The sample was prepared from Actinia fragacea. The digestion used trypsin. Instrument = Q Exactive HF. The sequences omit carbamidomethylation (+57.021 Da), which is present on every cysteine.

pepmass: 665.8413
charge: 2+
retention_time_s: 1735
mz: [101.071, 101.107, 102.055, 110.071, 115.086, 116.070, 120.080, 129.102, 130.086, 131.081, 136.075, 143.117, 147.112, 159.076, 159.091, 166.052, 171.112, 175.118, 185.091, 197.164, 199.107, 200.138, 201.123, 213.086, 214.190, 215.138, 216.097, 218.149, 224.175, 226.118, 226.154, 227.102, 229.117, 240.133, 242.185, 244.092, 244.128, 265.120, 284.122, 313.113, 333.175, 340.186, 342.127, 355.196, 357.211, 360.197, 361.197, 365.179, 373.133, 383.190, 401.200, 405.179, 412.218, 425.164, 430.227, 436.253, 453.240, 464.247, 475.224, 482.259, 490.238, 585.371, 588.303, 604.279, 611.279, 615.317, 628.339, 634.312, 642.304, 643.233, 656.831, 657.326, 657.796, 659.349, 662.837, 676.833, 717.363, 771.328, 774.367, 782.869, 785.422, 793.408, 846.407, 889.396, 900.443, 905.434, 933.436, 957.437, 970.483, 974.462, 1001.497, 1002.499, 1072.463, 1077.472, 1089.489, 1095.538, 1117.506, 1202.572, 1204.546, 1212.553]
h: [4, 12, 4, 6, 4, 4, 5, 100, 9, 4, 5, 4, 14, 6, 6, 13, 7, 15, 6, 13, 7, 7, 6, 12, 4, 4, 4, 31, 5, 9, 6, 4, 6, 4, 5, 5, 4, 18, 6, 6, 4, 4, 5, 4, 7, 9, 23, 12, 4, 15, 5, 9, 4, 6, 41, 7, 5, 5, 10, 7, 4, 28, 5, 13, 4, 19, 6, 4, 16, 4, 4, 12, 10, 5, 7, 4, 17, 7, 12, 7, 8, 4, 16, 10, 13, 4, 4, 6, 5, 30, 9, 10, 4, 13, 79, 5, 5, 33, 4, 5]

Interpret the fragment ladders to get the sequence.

Given a precursor m/z of 665.8413 and a charge of 2+, the neutral mass equals 1329.668 Da.

Start at 19.018 (water plus a proton) and follow the y series from the C-terminus:
y1 175.118: +156.100 = R
y2 361.197: +186.079 = W
y3 490.238: +129.041 = E
y4 604.279: +114.041 = N
y5 717.363: +113.084 = L/I
y6 846.407: +129.044 = E
y7 974.462: +128.055 = Q
y8 1089.489: +115.027 = D
y9 1202.572: +113.083 = L/I
Taking the last y ion from MH+ leaves 128.10 = K

We read the b series from the N-terminus, starting from a proton (1.007):
b2 242.185: +241.178 = tentatively K + L/I, order unknown
b3 357.211: +115.026 = D
b 970.483: +613.272 = a gap that this step does not resolve
MH+ - H2O - last b ion: 342.18 = tentatively R + W, order unknown

The assignment is KIDQEINEWR, and calculation gives its mass as 1329.668 Da. The steps do not tell L from I, so the letters chosen there are not shown by the ladders.

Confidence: 99%
Identified fragments: 175.118 y1 +R, 361.197 y2 +W, 490.238 y3 +E, 604.279 y4 +N, 717.363 y5 +I, 846.407 y6 +E, 974.462 y7 +Q, 1089.489 y8 +D, 1202.572 y9 +I, 242.185 b2 +KI, 357.211 b3 +D, 970.483 b8, 957.437 y7-NH3, 1072.463 y8-NH3, 224.175 b2-H2O, 340.186 b3-NH3, 355.196 b6-H2O++, 412.218 b7-H2O++, 101.107 a1, 214.190 a2, 656.831 parent-H2O++, 657.326 parent-NH3++, 373.133 internal DQE, 101.071 imm. Q, 102.055 imm. E, 159.091 imm. W
Probable second peptide in the scan: KPEDWDKPQNIPDPDAK [z=3] - 147.112 y1, 218.149 y2, 226.154 b2, 333.175 y3, 430.227 y4, 642.304 y6, 771.328 b6